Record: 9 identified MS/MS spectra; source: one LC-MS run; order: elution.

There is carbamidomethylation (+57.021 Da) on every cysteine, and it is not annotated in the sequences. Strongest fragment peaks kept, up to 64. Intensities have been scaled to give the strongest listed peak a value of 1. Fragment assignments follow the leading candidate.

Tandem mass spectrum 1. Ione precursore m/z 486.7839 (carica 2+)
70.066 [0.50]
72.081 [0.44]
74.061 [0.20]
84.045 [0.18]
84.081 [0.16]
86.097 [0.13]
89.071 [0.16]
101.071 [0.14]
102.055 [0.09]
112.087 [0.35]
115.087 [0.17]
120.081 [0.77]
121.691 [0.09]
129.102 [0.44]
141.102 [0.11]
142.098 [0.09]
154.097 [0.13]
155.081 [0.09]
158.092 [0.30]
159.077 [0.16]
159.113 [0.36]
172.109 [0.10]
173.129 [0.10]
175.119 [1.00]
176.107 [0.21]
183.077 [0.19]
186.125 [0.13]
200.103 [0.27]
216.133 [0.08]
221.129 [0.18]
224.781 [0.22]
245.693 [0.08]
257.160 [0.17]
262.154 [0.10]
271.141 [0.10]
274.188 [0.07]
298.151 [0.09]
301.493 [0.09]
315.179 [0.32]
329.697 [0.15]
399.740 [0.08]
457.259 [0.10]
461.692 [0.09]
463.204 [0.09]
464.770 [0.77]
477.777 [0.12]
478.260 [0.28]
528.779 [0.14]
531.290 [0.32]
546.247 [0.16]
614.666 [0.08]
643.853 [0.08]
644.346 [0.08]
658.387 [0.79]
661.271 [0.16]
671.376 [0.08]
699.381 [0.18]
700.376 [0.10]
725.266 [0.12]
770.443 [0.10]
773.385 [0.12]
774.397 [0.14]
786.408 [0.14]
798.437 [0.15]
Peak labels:
175.119 y1 +R
274.188 y2 +V
658.387 y6
329.697 y6^2+
159.077 b2 +TG
315.179 b3 +R
699.381 b7
798.437 b8 +V
158.092 y1-17
257.160 y2-17
298.151 b3-17
74.061 a1
477.777 precursor-18^2+
70.066 imm P
72.081 imm V
112.087 imm R-17
Interpretation: TGRPTSVVR
Assignment confidence: good
Could also be: none in contention
Matched intensity: 38% | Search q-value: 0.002

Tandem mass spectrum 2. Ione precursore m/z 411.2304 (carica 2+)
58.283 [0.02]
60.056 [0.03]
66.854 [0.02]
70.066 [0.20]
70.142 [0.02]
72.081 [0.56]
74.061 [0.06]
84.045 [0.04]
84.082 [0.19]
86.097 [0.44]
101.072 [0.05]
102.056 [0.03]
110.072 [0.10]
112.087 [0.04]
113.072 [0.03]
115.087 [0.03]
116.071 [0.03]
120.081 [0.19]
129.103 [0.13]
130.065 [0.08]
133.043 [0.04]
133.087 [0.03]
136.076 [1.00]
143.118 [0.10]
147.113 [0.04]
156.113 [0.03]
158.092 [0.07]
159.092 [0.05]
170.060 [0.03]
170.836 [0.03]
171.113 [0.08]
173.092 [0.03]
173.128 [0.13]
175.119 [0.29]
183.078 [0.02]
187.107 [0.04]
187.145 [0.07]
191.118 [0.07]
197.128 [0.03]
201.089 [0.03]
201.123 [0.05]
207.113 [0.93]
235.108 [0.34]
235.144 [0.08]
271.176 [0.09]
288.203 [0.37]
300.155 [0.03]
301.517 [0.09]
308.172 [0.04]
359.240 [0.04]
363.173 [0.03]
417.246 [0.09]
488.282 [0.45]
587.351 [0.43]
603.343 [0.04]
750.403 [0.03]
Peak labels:
175.119 y1 +R
288.203 y2 +L
417.246 y3 +E
488.282 y4 +A
587.351 y5 +V
235.108 b2 +AY
158.092 y1-17
271.176 y2-17
207.113 a2
143.118 internal VA-28
171.113 internal VA
173.092 internal AE-28
183.078 internal AE-18
201.089 internal AE
300.155 internal VAE
72.081 imm V
84.045 imm E-18
86.097 imm L/I
102.056 imm E
112.087 imm R-17
136.076 imm Y
Interpretation: AYVAELR
Assignment confidence: firm
Could also be: none in contention
Matched intensity: 72% | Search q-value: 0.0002

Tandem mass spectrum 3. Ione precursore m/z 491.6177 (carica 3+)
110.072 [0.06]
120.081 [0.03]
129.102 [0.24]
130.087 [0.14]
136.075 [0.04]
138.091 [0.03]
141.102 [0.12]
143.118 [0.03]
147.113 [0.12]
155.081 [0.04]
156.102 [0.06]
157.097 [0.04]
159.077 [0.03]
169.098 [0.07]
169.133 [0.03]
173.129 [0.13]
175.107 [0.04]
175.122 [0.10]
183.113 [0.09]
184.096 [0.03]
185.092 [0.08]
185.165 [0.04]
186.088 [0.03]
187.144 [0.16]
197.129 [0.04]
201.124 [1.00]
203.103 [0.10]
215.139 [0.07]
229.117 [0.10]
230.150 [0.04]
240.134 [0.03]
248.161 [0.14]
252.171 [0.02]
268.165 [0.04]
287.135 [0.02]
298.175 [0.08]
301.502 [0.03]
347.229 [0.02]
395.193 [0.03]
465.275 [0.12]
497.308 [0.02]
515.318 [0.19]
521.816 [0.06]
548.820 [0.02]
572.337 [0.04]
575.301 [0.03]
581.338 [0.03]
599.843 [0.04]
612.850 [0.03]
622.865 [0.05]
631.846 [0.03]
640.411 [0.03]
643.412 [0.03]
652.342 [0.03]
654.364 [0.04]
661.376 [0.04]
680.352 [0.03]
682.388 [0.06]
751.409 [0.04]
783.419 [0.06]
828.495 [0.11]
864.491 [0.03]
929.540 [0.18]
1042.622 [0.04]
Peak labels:
147.113 y1 +K
248.161 y2 +T
347.229 y3 +V
515.318 y5 +PA
643.412 y6 +K
828.495 y8 +GQ
929.540 y9 +T
465.275 y9^2+
1042.622 y10 +I
521.816 y10^2+
572.337 y11^2+ +T
622.865 y12^2+ +T
229.117 b2 +DL
129.102 y1-18
130.087 y1-17
230.150 y2-18
497.308 y5-18
201.124 a2
141.102 internal PA-28
159.077 internal TG
169.098 internal PA
175.107 internal TT-28
185.092 internal TT-18
186.088 internal GQ
187.144 internal LT-28
197.129 internal LT-18
203.103 internal TT
215.139 internal LT
268.165 internal PAV
287.135 internal TGQ
Interpretation: DLTTITGQKPAVTK
Assignment confidence: firm
Could also be: none in contention
Matched intensity: 70% | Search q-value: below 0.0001

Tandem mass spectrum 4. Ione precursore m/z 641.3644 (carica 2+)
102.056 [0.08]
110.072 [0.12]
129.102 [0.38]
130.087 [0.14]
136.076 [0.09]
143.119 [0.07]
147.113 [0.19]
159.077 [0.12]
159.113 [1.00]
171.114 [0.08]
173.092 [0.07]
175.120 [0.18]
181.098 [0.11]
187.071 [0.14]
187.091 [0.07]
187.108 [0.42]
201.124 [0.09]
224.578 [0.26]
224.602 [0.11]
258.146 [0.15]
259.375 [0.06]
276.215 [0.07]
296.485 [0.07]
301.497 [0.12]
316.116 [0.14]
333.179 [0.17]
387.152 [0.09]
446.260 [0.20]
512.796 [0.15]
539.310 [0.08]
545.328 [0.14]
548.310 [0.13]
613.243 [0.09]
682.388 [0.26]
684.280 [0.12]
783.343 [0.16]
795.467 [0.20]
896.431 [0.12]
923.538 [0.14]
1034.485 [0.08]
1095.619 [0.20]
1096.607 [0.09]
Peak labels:
147.113 y1 +K
333.179 y3 +GE
446.260 y4 +L
545.328 y5 +V
682.388 y6 +H
795.467 y7 +L
923.538 y8 +Q
512.796 y9^2+ +T
1095.619 y10 +A
548.310 y10^2+
187.108 b2 +SV
258.146 b3 +A
129.102 y1-18
130.087 y1-17
539.310 y10-18^2+
159.113 a2
143.119 internal VA-28
171.114 internal VA
173.092 internal AT
102.056 imm E
110.072 imm H
Interpretation: SVATQLHVLGEK
Assignment confidence: firm
Could also be: none in contention
Matched intensity: 64% | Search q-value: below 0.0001
Apparently also in the isolation window: DAEALVAYCDR [z=2] - y1 175.120, b2 187.071, b3 316.116, b4 387.152, y4 613.243, y5 684.280, y6 783.343, y7 896.431

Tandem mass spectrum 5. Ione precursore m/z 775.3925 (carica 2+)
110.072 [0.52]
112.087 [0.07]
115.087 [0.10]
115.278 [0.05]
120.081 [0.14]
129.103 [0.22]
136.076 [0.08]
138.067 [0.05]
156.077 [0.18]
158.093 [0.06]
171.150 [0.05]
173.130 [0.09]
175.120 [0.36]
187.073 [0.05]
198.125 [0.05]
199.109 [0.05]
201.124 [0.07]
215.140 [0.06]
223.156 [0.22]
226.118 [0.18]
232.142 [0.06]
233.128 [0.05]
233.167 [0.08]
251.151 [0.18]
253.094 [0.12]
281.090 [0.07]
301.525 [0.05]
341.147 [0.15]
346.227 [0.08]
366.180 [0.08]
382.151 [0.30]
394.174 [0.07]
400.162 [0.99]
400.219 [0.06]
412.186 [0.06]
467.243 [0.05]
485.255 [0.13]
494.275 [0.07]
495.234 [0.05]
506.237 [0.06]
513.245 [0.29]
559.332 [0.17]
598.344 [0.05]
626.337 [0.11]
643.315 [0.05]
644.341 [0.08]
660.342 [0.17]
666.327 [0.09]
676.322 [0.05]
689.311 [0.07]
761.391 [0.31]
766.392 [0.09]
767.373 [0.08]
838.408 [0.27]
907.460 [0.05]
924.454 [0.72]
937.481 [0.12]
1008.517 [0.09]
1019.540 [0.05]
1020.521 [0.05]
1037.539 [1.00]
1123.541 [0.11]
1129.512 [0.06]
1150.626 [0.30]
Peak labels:
175.120 y1 +R
232.142 y2 +G
660.342 y7
761.391 y8 +T
924.454 y9 +Y
1037.539 y10 +L
1150.626 y11 +I
644.341 y12^2+ +H
400.162 b3 +FDH
513.245 b4 +I
626.337 b5 +L
158.093 y1-17
643.315 y7-17
1019.540 y10-18
1020.521 y10-17
382.151 b3-18
495.234 b4-18
485.255 a4
766.392 precursor-18^2+
173.130 internal TV-28
201.124 internal TV
223.156 internal HI-28
251.151 internal HI
253.094 internal DH
366.180 internal DHI
110.072 imm H
112.087 imm R-17
120.081 imm F
136.076 imm Y
Interpretation: FDHILYTGNGTVGR
Assignment confidence: firm
Could also be: none in contention
Matched intensity: 69% | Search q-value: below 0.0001

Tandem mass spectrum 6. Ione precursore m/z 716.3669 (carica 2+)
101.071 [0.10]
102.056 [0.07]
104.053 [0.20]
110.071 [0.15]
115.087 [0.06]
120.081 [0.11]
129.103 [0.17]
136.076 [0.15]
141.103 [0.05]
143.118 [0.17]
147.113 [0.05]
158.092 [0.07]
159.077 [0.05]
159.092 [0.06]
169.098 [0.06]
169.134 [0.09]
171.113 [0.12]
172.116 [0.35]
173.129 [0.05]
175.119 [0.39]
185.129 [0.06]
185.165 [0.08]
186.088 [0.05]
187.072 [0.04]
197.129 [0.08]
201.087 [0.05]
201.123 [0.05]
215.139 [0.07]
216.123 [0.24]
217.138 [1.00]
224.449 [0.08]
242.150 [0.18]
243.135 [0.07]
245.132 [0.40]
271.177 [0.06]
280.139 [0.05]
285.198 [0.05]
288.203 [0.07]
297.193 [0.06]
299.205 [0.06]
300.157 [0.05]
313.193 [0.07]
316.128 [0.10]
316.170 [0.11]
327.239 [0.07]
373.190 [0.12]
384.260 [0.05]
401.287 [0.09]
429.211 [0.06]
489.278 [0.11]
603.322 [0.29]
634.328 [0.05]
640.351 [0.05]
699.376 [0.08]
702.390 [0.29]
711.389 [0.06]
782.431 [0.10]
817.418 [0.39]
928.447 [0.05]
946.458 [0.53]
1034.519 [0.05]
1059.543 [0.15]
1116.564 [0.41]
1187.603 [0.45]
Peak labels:
175.119 y1 +R
288.203 y2 +I
489.278 y5 +GGS
603.322 y6 +N
702.390 y7 +V
817.418 y8 +D
946.458 y9 +E
1059.543 y10 +L
1116.564 y11 +G
1187.603 y12 +A
245.132 b2 +ML
316.170 b3 +A
373.190 b4 +G
158.092 y1-17
271.177 y2-17
928.447 y9-18
217.138 a2
143.118 internal GL-28
171.113 internal GL
173.129 internal SI-28
185.129 internal LA
201.123 internal SI
215.139 internal LE-28
242.150 internal LAG
243.135 internal LE
300.157 internal GLE
102.056 imm E
104.053 imm M
Interpretation: MLAGLEDVNGGSIR
Assignment confidence: firm
Could also be: none in contention
Matched intensity: 66% | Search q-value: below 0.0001

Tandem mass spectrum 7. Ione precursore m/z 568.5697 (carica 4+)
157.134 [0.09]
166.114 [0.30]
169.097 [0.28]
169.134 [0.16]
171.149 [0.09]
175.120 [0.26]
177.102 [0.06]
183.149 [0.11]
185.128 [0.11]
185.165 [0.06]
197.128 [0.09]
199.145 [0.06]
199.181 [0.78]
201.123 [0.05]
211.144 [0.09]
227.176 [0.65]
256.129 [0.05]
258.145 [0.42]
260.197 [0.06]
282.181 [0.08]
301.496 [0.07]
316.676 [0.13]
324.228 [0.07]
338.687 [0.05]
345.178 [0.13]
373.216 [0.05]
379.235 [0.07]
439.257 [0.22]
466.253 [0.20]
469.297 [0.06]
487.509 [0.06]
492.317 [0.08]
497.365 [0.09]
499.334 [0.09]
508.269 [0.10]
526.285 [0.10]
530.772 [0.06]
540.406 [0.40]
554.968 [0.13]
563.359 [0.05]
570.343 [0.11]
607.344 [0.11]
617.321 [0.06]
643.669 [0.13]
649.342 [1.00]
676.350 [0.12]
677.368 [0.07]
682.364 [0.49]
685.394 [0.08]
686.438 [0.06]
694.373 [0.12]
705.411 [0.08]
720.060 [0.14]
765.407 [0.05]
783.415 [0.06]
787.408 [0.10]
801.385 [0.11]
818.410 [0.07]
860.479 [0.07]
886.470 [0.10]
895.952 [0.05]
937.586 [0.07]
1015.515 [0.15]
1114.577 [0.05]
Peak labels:
175.120 y1 +R
166.114 y2^2+ +R
316.676 y5^2+ +ATE
818.410 y7 +GE
466.253 y8^2+ +I
530.772 y9^2+ +E
554.968 y14^3+
649.342 y17^3+ +PAD
682.364 y18^3+ +V
720.060 y19^3+ +L
227.176 b2 +IL
801.385 y7-17
199.181 a2
157.134 internal LA-28
169.097 internal PA
169.134 internal VP-28
185.128 internal LA
197.128 internal VP
Interpretation: ILVPADRLAYVEIGEATERR
Assignment confidence: firm
Could also be: none in contention
Matched intensity: 53% | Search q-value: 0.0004

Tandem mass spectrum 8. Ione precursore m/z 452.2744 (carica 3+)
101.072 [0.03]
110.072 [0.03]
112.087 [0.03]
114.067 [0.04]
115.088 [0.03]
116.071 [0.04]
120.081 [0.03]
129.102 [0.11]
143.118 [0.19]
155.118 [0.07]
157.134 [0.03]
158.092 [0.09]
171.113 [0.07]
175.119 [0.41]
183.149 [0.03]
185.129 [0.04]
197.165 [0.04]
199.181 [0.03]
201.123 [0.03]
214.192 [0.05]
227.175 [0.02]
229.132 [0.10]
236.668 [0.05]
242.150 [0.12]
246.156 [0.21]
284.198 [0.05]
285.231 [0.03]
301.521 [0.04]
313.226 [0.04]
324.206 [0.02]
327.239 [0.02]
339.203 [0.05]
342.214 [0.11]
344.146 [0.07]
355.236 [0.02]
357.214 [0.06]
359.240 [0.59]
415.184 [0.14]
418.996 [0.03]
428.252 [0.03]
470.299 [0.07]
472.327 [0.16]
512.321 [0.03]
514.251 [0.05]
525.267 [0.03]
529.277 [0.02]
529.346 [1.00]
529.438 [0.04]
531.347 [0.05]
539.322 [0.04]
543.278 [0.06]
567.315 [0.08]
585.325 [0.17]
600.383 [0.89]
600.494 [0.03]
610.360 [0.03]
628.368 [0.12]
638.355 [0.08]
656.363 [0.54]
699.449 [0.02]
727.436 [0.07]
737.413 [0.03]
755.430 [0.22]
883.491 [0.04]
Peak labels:
175.119 y1 +R
246.156 y2 +A
359.240 y3 +L
472.327 y4 +I
236.668 y4^2+
529.346 y5 +G
600.383 y6 +A
699.449 y7 +V
357.214 b3 +KLD
470.299 b4 +L
585.325 b5 +D
656.363 b6 +A
755.430 b7 +V
883.491 b9 +AG
158.092 y1-17
229.132 y2-17
342.214 y3-17
512.321 y5-17
339.203 b3-18
567.315 b5-18
638.355 b6-18
214.192 a2
628.368 a6
727.436 a7
143.118 internal AV-28
157.134 internal LA-28
171.113 internal AV
185.129 internal LA
199.181 internal IL-28
227.175 internal IL
242.150 internal AVA
284.198 internal GIL
344.146 internal DLD
355.236 internal AGIL
415.184 internal DLDA
112.087 imm R-17
Interpretation: KLDLDAVAGILAR
Assignment confidence: firm
Could also be: none in contention
Matched intensity: 85% | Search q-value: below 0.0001

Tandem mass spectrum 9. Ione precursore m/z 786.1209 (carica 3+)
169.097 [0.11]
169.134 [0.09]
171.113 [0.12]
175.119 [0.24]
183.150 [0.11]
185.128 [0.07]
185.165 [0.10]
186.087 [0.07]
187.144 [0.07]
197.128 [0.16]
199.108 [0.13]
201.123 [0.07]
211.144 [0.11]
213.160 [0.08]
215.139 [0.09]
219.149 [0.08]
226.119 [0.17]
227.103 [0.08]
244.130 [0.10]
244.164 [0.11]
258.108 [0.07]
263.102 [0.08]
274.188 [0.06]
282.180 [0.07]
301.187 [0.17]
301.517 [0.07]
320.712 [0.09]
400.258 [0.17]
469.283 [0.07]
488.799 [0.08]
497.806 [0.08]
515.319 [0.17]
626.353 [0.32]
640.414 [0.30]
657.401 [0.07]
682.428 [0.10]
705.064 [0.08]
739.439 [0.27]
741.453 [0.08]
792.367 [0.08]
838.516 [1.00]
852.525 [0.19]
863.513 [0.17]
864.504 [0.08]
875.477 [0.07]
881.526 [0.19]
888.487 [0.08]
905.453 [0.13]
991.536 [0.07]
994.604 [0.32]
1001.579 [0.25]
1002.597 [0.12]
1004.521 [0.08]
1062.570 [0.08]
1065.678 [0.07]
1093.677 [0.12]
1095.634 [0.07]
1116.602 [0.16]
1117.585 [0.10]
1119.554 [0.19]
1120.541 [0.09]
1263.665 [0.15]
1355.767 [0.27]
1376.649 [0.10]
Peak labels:
175.119 y1 +R
640.414 y6
320.712 y6^2+
838.516 y8 +PT
1001.579 y9 +Y
1116.602 y10 +D
1263.665 y11 +F
881.526 b9
994.604 b10 +L
497.806 b10^2+
1093.677 b11 +V
1355.767 b13 +FD
863.513 b9-18
488.799 b10-18^2+
1065.678 a11
169.097 internal PA
171.113 internal GL
183.150 internal LP-28
185.128 internal AL
185.165 internal LV-28
187.144 internal TL-28
197.128 internal TL-18
199.108 internal PT
211.144 internal LP
213.160 internal LV
215.139 internal TL
263.102 internal FD
282.180 internal LPA
Interpretation: ATGLRLPATLVFDYPTPALLAR
Assignment confidence: good
Could also be: none in contention
Matched intensity: 55% | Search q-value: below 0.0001
Apparently also in the isolation window: EDMRFILVDAADKILPEVGPK [z=3] - y2 244.164, y3 301.187, y4 400.258, y6 626.353, y7 739.439, b6 792.367, y8 852.525, b7 905.453, b8 1004.521, y10 1095.634, b9 1119.554, b12 1376.649

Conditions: Source species: Streptomyces peucetius subsp. caesius. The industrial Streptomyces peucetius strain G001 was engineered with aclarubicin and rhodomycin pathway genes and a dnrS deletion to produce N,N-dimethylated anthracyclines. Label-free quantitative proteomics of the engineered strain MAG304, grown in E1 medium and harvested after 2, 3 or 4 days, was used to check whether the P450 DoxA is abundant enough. Digestion protease: trypsin. Data were collected with HCD fragmentation on Q Exactive HF.